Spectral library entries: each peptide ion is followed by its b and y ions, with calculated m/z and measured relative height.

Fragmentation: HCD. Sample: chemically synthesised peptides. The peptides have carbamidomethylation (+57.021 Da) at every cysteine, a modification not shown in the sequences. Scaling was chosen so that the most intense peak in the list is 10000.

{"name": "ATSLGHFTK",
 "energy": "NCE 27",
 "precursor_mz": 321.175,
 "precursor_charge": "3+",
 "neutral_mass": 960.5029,
 "peakList": [[147.11, 5493, "y1"], [173.09, 1912, "b2"], [248.16, 983, "y2"], [266.65, 602, "y4++"], [295.16, 1757, "y5++"], [351.70, 2317, "y6++"], [395.22, 4165, "y7++"], [395.23, 4165, "y3"], [445.74, 483, "y8++"], [532.29, 1155, "y4"], [589.31, 10000, "y5"], [702.39, 2939, "y6"], [789.43, 791, "y7"]]}

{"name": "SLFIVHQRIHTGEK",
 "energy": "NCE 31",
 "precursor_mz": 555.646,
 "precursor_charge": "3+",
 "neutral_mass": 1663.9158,
 "peakList": [[147.11, 2561, "y1"], [201.12, 2382, "b2"], [333.18, 440, "y3"], [348.19, 1378, "b3"], [434.22, 369, "y4"], [491.29, 7109, "b8++"], [553.30, 2458, "y9++"], [602.83, 3440, "y10++"], [659.37, 4392, "y11++"], [732.91, 10000, "y12++"], [968.53, 494, "y8"]]}

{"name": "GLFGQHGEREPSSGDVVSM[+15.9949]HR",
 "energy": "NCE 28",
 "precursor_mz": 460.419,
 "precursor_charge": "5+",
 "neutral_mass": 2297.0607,
 "peakList": [[156.59, 262, "y2++"], [171.11, 2267, "b2"], [175.12, 963, "y1"], [230.11, 135, "y3++"], [273.63, 2040, "y4++"], [312.18, 1087, "y2"], [318.18, 132, "b3"], [323.16, 1982, "y5++"], [372.69, 1425, "y6++"], [430.21, 261, "y7++"], [458.72, 165, "y8++"], [459.21, 1279, "y3"], [502.23, 121, "y9++"], [545.75, 155, "y10++"], [546.25, 10000, "y4"], [553.59, 691, "y15+++"], [594.28, 460, "y11++"], [599.28, 2341, "y16+++"], [645.31, 2493, "y5"], [648.31, 124, "b12++"], [660.97, 740, "y18+++"], [777.85, 292, "b15++"], [826.38, 184, "b8"]]}

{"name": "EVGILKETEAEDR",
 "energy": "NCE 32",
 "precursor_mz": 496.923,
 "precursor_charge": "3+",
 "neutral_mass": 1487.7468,
 "peakList": [[175.12, 7344, "y1"], [229.12, 2642, "b2"], [286.14, 1881, "b3"], [290.15, 4268, "y2"], [419.19, 3533, "y3"], [489.23, 6753, "y8++"], [490.23, 9580, "y4"], [545.77, 4329, "y9++"], [619.27, 2783, "y5"], [630.83, 10000, "y11++"], [720.32, 5708, "y6"], [849.36, 9106, "y7"]]}

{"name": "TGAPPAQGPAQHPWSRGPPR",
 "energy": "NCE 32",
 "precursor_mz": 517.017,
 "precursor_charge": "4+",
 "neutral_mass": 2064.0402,
 "peakList": [[159.08, 5352, "b2"], [175.12, 848, "y1"], [230.11, 1823, "b3"], [318.18, 803, "y8+++"], [428.23, 580, "y7++"], [462.58, 562, "y12+++"], [476.76, 4507, "y8++"], [495.26, 586, "b6"], [545.29, 1930, "y9++"], [547.95, 571, "y15+++"], [580.30, 4622, "y16+++"], [609.32, 1042, "y10++"], [612.65, 10000, "y17+++"], [636.33, 570, "y18+++"], [693.36, 1616, "y12++"], [721.87, 4429, "y13++"], [785.90, 2747, "y14++"], [821.42, 2314, "y15++"], [869.95, 1990, "y16++"]]}

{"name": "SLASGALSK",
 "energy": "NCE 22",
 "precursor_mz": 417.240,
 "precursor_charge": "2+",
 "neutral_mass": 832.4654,
 "peakList": [[147.11, 68, "y1"], [201.12, 4578, "b2"], [234.14, 254, "y2"], [272.16, 741, "b3"], [281.66, 10, "y6++"], [317.18, 210, "y7++"], [347.23, 105, "y3"], [359.19, 116, "b4"], [373.72, 314, "y8++"], [416.21, 32, "b5"], [418.27, 71, "y4"], [475.29, 604, "y5"], [487.25, 72, "b6"], [562.32, 2186, "y6"], [600.34, 17, "b7"], [633.36, 10000, "y7"], [746.44, 69, "y8"]]}

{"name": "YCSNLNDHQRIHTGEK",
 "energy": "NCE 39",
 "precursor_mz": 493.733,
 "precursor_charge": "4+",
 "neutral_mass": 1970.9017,
 "peakList": [[147.11, 7178, "y1"], [276.16, 1277, "y2"], [324.10, 2698, "b2"], [333.18, 5908, "y3"], [369.20, 835, "y9+++"], [411.13, 343, "b3"], [420.74, 509, "y7++"], [434.22, 9033, "y4"], [483.25, 880, "y12+++"], [484.77, 1665, "y8++"], [550.28, 314, "y14+++"], [553.30, 10000, "y9++"], [571.28, 3335, "y5"], [609.27, 468, "b15+++"], [610.81, 2661, "y10++"], [667.83, 5815, "y11++"], [684.37, 1251, "y6"], [724.37, 3354, "y12++"], [781.40, 1566, "y13++"], [824.91, 1115, "y14++"], [840.47, 1892, "y7"], [968.53, 1741, "y8"], [1105.59, 897, "y9"], [1220.61, 507, "y10"], [1334.66, 415, "y11"]]}

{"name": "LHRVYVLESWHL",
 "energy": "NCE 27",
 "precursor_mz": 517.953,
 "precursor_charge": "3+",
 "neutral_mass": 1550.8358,
 "peakList": [[132.10, 355, "y1"], [204.13, 165, "b3++"], [251.15, 1924, "b2"], [253.66, 576, "b4++"], [269.16, 4990, "y2"], [271.64, 97, "y4++"], [335.20, 6138, "b5++"], [384.73, 10000, "b6++"], [392.70, 1254, "y6++"], [407.25, 538, "b3"], [441.27, 4268, "b7++"], [455.24, 1118, "y3"], [505.79, 2898, "b8++"], [542.27, 4470, "y4"], [549.31, 1170, "b9++"], [642.35, 349, "b10++"], [651.35, 2554, "y10++"], [669.38, 5449, "b5"], [671.31, 8027, "y5"], [710.88, 676, "b11++"], [719.88, 4797, "y11++"], [768.45, 7476, "b6"], [784.40, 7095, "y6"], [881.54, 1137, "b7"], [883.47, 1292, "y7"], [1010.58, 295, "b8"], [1046.53, 173, "y8"], [1097.61, 491, "b9"]]}

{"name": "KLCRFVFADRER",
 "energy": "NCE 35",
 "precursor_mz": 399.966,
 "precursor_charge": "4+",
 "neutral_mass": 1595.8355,
 "peakList": [[175.12, 1126, "y1"], [230.63, 2162, "y3++"], [288.15, 115, "y4++"], [304.16, 443, "y2"], [323.67, 254, "y5++"], [353.20, 44, "b5++"], [397.20, 1032, "y6++"], [399.22, 260, "y9+++"], [446.74, 551, "y7++"], [452.56, 2627, "y10+++"], [460.26, 810, "y3"], [474.92, 39, "b11+++"], [490.25, 10000, "y11+++"], [520.27, 996, "y8++"], [569.30, 120, "b9++"], [575.29, 61, "y4"], [646.33, 105, "y5"], [678.34, 46, "y10++"], [793.40, 52, "y6"]]}

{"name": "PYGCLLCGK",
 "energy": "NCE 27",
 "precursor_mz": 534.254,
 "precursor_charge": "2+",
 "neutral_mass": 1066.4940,
 "peakList": [[147.11, 295, "y1"], [204.13, 881, "y2"], [261.12, 2424, "b2"], [318.14, 587, "b3"], [364.16, 2006, "y3"], [477.25, 1115, "y4"], [478.18, 483, "b4"], [485.73, 564, "y8++"], [590.33, 778, "y5"], [591.26, 543, "b5"], [704.34, 505, "b6"], [750.36, 936, "y6"], [807.39, 10000, "y7"], [864.37, 229, "b7"], [921.40, 56, "b8"], [970.45, 6035, "y8"]]}

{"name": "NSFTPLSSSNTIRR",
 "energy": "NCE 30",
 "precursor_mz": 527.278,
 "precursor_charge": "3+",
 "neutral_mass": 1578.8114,
 "peakList": [[175.12, 400, "y1"], [202.08, 1149, "b2"], [349.15, 797, "b3"], [417.23, 135, "y7++"], [450.20, 254, "b4"], [460.75, 670, "y8++"], [517.29, 636, "y9++"], [565.82, 10000, "y10++"], [616.34, 5225, "y11++"], [689.88, 6943, "y12++"], [733.39, 1578, "y13++"]]}

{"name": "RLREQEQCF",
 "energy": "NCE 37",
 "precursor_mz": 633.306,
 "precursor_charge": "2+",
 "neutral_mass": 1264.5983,
 "peakList": [[166.09, 4976, "y1"], [270.19, 1454, "b2"], [278.17, 1912, "b4++"], [326.12, 10000, "y2"], [342.20, 1672, "b5++"], [406.72, 9766, "b6++"], [426.29, 2822, "b3"], [454.18, 704, "y3"], [470.75, 5518, "b7++"], [550.77, 2661, "b8++"], [555.34, 1956, "b4"], [683.39, 805, "b5"], [812.44, 2239, "b6"], [940.50, 492, "b7"], [996.42, 1439, "y7"], [1109.50, 2238, "y8"]]}

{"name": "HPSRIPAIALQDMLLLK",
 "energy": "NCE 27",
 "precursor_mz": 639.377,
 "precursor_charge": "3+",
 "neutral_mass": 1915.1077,
 "peakList": [[147.11, 977, "y1"], [235.12, 729, "b2"], [260.20, 984, "y2"], [344.70, 99, "b6++"], [373.28, 428, "y3"], [380.22, 358, "b7++"], [430.75, 142, "y7++"], [436.76, 1054, "b8++"], [472.28, 1705, "b9++"], [486.36, 86, "y4"], [487.29, 408, "y8++"], [522.81, 111, "y9++"], [528.82, 1015, "b10++"], [591.34, 151, "b5"], [592.85, 617, "b11++"], [617.41, 675, "y5"], [650.36, 1804, "b12++"], [715.88, 1635, "b13++"], [732.43, 903, "y6"], [759.43, 305, "b7"], [772.42, 2581, "b14++"], [828.97, 1573, "b15++"], [841.51, 1043, "y15++"], [860.49, 1393, "y7"], [872.51, 313, "b8"], [885.51, 795, "b16++"], [890.03, 10000, "y16++"], [943.55, 426, "b9"], [973.58, 677, "y8"], [1044.61, 684, "y9"]]}

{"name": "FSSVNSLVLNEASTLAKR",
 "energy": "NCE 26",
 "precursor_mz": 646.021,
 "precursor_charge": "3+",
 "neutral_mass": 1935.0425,
 "peakList": [[175.12, 635, "y1"], [235.11, 3865, "b2"], [303.21, 148, "y2"], [322.14, 710, "b3"], [373.73, 265, "y7++"], [374.25, 344, "y3"], [421.21, 287, "b4"], [438.25, 168, "y8++"], [487.34, 266, "y4"], [495.27, 750, "y9++"], [551.81, 1741, "y10++"], [588.38, 236, "y5"], [601.35, 2355, "y11++"], [657.89, 2036, "y12++"], [675.41, 934, "y6"], [701.41, 2815, "y13++"], [746.45, 779, "y7"], [758.43, 8457, "y14++"], [807.96, 2891, "y15++"], [851.48, 10000, "y16++"], [894.99, 4976, "y17++"], [989.54, 1085, "y9"], [1102.62, 886, "y10"], [1201.69, 496, "y11"]]}